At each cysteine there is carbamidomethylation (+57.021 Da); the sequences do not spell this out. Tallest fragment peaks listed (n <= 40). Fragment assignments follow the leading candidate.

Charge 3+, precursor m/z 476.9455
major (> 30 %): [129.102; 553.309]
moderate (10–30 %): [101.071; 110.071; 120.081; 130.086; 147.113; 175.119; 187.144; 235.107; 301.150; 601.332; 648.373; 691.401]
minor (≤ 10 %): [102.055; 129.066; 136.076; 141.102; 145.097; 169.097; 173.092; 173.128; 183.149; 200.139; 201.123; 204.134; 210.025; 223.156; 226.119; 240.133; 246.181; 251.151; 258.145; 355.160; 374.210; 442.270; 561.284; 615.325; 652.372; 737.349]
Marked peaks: 147.113 y1; 648.373 y5; 601.332 y11++; 129.102 y1-H2O; 130.086 y1-NH3; 258.145 y2-NH3; 101.071 immonium Q; 136.076 immonium Y
Putative peptide: KVPAADKAPYLQK
Confidence in the match: 0.90
Mods: none
Formula: C66H109N17O18
Precursor mass error: +0.7 ppm
Share of listed intensity explained: 42%
Bonds covered: 3 of 12
Organism: Homo sapiens
Residues whose order the peaks leave open: K1-V2, P3-A8, P9-Q12

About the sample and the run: Sample species: Homo sapiens. Protease used: trypsin. The data were collected using HCD fragmentation.